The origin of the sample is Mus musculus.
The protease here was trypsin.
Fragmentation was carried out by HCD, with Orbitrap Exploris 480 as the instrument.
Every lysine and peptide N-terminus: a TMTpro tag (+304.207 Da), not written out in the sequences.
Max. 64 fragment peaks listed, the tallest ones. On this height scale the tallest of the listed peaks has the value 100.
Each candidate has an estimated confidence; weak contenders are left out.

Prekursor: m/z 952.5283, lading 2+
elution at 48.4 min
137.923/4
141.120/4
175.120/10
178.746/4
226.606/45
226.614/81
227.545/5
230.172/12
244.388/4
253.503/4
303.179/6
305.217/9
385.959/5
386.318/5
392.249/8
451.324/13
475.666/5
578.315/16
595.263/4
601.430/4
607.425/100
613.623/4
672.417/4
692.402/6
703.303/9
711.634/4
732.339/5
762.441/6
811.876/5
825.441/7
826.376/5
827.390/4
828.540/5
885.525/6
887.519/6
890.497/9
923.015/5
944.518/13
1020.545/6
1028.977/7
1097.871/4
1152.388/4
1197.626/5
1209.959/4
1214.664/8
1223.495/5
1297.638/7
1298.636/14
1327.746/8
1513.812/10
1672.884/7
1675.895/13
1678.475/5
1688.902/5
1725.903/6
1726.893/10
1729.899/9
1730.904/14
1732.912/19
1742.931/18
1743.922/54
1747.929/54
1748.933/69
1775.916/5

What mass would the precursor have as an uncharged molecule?
It comes to 1903.042 Da, via (m/z − 1.00728) × 2.

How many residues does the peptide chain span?
11 residues in total.

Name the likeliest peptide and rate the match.
- SGELAQEYDKR (almost certain, 99%)

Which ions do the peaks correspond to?
y1 175.120 | cleaved tag 305.217 | b1 392.249 | b3 578.315 | y2 607.425 | b5 762.441 | y4 885.525 | b6 890.497 | b9 1297.638

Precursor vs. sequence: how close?
Using the theoretical m/z of 952.5221, one obtains an error of +6.5 ppm.

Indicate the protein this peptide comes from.
Structural maintenance of chromosomes protein 1A (Smc1a, Q9CU62), residues 161 to 171.

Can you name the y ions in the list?
y1, y2 and y4.